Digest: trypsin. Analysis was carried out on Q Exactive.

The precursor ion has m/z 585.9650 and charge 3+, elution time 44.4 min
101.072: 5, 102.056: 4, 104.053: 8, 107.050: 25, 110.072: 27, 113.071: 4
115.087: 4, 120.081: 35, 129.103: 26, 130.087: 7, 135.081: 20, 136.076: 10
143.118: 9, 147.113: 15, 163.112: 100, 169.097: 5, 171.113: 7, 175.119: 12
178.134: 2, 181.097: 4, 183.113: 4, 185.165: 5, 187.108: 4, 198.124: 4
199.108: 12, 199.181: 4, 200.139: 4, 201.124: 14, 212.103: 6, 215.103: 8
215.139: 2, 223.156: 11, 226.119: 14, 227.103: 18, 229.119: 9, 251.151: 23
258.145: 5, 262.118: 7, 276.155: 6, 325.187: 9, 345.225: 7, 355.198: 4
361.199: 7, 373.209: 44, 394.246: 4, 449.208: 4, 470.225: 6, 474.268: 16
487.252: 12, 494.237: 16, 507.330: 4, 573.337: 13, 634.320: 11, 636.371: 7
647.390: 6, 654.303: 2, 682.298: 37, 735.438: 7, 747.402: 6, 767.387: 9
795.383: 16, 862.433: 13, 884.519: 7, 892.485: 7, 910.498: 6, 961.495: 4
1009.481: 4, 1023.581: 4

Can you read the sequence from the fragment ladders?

The precursor has m/z 585.9650 and charge 3+, which gives a neutral mass of 1754.873 Da.

y series from the C-terminal end, starting value H2O + H+ (19.018):
y1 147.113: +128.095 = K
y2 276.155: +129.042 = E
y3 373.209: +97.054 = P
y4 487.252: +114.043 = N
y5 634.320: +147.068 = F
y6 747.402: +113.082 = L/I
y7 862.433: +115.031 = D
y8 961.495: +99.062 = V
Between the last y ion and the whole peptide (MH+): 794.39 = an unread stretch

Stepping through the b ions from the N-terminus, beginning from a proton (1.007):
b2 251.151: +250.144 = a gap, perhaps H + L/I
b4 494.237: +243.086 = a gap, perhaps D + Q, or E + N, or G + W
b6 682.298: +188.061 = a gap, perhaps G + M, or S + T
b7 795.383: +113.085 = L/I
b9 1009.481: +214.098 = a gap, perhaps D + V

Reading, N- to C-terminus: [250.144][243.086][188.061]LVDLFNPEK (unresolved stretches are given as masses). L stands for leucine or isoleucine, which have the same mass.

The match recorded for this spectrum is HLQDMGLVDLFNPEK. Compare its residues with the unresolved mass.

250.144 Da is HL, whose residues add up to 250.143.
243.086 Da is QD, whose residues add up to 243.086.
188.061 Da is MG, whose residues add up to 188.062.
The peptide's calculated mass is 1754.866 Da.

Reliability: almost certain
Interpreted peaks:
m/z 373.209: y3+
m/z 682.298: b6+
m/z 120.081: immonium F
m/z 110.072: immonium H
m/z 129.103: y1-H2O+
m/z 251.151: b2+
m/z 227.103: internal-PE
m/z 494.237: b4+
m/z 795.383: b7+
m/z 147.113: y1+
m/z 201.124: internal-DL-CO
m/z 862.433: y7+
m/z 199.108: internal-PE-CO
m/z 487.252: y4+
m/z 634.320: y5+
m/z 223.156: a2+
m/z 767.387: a7+
m/z 229.119: internal-DL
m/z 143.118: internal-GL-CO
m/z 215.103: internal-VD
m/z 104.053: immonium M
m/z 262.118: internal-FN
m/z 361.199: b3-H2O+
m/z 130.087: y1-NH3+
m/z 171.113: internal-GL
m/z 470.225: y4-NH3+
m/z 276.155: y2+
m/z 747.402: y6+
m/z 212.103: internal-NP
m/z 101.072: immonium Q
m/z 258.145: y2-H2O+
m/z 961.495: y8+
m/z 102.056: immonium E
m/z 187.108: y3++
m/z 1009.481: b9+
m/z 355.198: y3-H2O+
m/z 654.303: a6+